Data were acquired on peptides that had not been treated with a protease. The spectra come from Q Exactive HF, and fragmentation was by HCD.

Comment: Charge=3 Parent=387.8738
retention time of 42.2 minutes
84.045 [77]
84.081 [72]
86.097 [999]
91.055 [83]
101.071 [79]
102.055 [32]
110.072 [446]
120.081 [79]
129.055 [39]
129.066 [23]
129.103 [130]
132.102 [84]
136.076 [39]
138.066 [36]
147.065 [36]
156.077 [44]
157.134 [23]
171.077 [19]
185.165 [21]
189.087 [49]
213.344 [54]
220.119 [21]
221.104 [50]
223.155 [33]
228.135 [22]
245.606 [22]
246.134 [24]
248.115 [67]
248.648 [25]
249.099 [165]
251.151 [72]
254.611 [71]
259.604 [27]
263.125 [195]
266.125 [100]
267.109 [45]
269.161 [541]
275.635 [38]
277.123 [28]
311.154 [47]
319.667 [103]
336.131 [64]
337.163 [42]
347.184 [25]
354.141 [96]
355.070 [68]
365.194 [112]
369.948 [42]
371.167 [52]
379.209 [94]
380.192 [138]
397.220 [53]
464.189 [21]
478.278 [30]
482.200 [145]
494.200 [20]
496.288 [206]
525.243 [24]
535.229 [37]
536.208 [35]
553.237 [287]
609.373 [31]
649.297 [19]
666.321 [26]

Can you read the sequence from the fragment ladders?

The uncharged mass of the precursor at m/z 387.8738 (3+) is 1160.600 Da.

y series (read from the C-terminus; start 19.018, water plus a proton):
y1 132.102: +113.084 = L/I
y2 269.161: +137.059 = H
y3 397.220: +128.059 = Q
y4 496.288: +99.068 = V
y5 609.373: +113.085 = L/I
How far from the last y ion to MH+? 552.23 = a stretch of undetermined residues

b ladder, starting at 1.007 for a proton, read from the N-terminus:
b? 354.141: +353.134 = a stretch of undetermined residues
b? 482.200: +128.059 = Q
b? 553.237: +71.037 = A
b? 666.321: +113.084 = L/I

Combined: [gap 353.134]QALVQHL. These steps give only the mass of each gap. Each L may be isoleucine.

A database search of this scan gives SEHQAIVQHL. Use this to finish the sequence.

SEH weighs 353.134, for the gap of 353.134.
Its calculated mass is 1160.594 Da, and the precursor gives 1160.600.

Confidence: 99%
Annotated peaks: 86.097 imm L/I, 269.161 y2, 110.072 imm H, 553.237 b5, 496.288 y4, 249.099 internal EH-18, 482.200 b4, 380.192 y3-17, 365.194 internal VQH, 266.125 internal HQ, 354.141 b3, 379.209 y3-18, 132.102 y1, 101.071 imm Q, 84.045 imm E-18, 251.151 y2-18, 336.131 b3-18, 397.220 y3, 189.087 a2, 267.109 internal EH, 337.163 internal HQA, 535.229 b5-18, 536.208 b5-17, 102.055 imm E, 609.373 y5, 478.278 y4-18, 277.123 b5^2+, 666.321 b6, 248.648 y4^2+, 525.243 a5, 228.135 internal VQ, 464.189 b4-18, 649.297 b6-17